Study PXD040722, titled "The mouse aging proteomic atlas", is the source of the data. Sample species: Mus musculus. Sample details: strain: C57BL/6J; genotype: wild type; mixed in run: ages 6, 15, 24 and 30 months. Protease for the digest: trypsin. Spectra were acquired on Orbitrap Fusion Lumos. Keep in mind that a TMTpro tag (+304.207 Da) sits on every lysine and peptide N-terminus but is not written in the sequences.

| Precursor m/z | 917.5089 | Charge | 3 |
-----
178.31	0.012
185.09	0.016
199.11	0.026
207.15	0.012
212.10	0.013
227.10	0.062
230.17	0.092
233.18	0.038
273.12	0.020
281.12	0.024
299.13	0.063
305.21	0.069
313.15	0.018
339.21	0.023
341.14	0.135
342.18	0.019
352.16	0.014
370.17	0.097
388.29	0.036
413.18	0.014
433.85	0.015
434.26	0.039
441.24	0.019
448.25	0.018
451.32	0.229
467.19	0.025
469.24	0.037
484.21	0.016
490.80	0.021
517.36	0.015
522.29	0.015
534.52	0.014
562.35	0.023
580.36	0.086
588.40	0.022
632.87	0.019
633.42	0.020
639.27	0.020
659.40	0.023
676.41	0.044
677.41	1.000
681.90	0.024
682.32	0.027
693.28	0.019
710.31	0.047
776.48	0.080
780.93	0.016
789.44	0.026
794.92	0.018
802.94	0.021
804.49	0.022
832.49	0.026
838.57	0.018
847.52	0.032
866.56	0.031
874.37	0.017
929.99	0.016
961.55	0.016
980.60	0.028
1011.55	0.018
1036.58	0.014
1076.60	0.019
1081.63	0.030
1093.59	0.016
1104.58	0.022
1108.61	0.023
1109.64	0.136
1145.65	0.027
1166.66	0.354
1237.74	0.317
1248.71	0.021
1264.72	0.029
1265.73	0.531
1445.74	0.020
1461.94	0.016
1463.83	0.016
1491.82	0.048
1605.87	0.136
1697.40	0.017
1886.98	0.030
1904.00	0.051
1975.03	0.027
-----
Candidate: EKNEGVPENPSNAVPEK
Probability: 99%
PTMs: only the fixed ones
Chemical formula: C101[13C]21H199N25[15N]6O39
Backbone bonds with an ion: 14 of 16
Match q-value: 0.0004
Source protein: Small ribosomal subunit protein uS15m (Mrps15, Q9DC71)
Organism: Mus musculus
Measured neutral mass: 2749.505 Da
Residues whose order the peaks leave open: P10-N12
Interpreted peaks:
  451.32 y1 +K
  580.36 y2 +E
  677.41 y3 +P
  339.21 y3^2
  776.48 y4 +V
  847.52 y5 +A
  1145.65 y8 +PSN
  434.26 b1 +E
  866.56 b2 +K
  980.60 b3 +N
  490.80 b3^2
  1109.64 b4 +E
  1166.66 b5 +G
  1265.73 b6 +V
  681.90 b7^2 +P
  1491.82 b8 +E
  1605.87 b9 +N
  1904.00 b12 +PSN
  1975.03 b13 +A
  562.35 y2-H2O
  659.40 y3-H2O
  1248.71 b6-NH3
  794.92 b9-NH3^2
  1886.98 b12-NH3
  838.57 a2
  1237.74 a6
  1463.83 a8
  185.09 internal PS
  199.11 internal PE-CO
  212.10 internal NP
  227.10 internal PE
  273.12 internal SNA
  281.12 internal NPS-H2O
  299.13 internal NPS
  341.14 internal PEN
  370.17 internal PSNA
  413.18 internal NPSN
  469.24 internal PSNAV
  639.27 internal PENPSN
  305.21 whole tag